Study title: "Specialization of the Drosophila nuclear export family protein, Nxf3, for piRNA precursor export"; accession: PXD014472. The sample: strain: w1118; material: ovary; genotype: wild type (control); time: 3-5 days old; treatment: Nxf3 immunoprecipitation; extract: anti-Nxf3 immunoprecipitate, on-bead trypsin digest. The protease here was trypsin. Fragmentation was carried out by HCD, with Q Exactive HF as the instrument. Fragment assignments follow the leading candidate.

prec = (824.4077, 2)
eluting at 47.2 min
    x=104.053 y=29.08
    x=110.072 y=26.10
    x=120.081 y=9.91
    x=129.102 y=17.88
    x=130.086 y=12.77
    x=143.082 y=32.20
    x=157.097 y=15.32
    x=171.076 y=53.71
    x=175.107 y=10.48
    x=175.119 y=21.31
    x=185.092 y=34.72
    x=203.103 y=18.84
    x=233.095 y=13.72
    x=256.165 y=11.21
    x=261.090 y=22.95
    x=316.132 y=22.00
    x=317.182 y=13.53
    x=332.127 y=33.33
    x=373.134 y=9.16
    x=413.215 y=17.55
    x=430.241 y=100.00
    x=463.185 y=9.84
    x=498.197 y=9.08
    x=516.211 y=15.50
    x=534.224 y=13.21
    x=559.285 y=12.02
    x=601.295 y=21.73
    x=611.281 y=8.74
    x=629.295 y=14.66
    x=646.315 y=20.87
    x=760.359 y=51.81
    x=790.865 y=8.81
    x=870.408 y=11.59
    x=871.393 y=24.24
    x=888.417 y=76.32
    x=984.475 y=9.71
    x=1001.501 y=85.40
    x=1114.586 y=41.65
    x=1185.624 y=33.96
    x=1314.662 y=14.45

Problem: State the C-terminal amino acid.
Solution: Arginine, i.e. R.

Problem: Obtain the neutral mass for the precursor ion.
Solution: Computed: 1646.801 Da. Method: (m/z − 1.00728) × 2.

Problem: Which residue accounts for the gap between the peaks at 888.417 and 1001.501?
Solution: The spacing of 113.084 matches leucine or isoleucine (L/I), whose residue mass is 113.084.

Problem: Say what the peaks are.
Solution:
mz,ion
104.053,immonium M
175.107,a_2
175.119,y_1
185.092,b_2-18
203.103,b_2
233.095,internal TM
261.090,internal ME
316.132,b_3-18
332.127,internal MEA
413.215,y_4-17
430.241,y_4
463.185,b_4
516.211,b_5-18
534.224,b_5
559.285,y_5
629.295,b_6-18
646.315,y_6
760.359,y_7
870.408,y_8-18
871.393,y_8-17
888.417,y_8
984.475,b_9-18
1001.501,y_9
1114.586,y_10
1185.624,y_11
1314.662,y_12

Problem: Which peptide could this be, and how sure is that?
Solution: TTMEALLQNSEPSAR
Probability: 0.99
Competing matches: none close

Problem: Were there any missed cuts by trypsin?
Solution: None.

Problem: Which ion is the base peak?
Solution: The peak at m/z 430.241 belongs to y_4, i.e. the last 4 residues (PSAR), charge 1+.

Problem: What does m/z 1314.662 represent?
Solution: m/z 1314.662 is due to y_12, that is, the last 12 residues (EALLQNSEPSAR), charge 1+.

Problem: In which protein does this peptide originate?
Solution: LP07472p (SKI3, Q6NNB2), residues 169 to 183.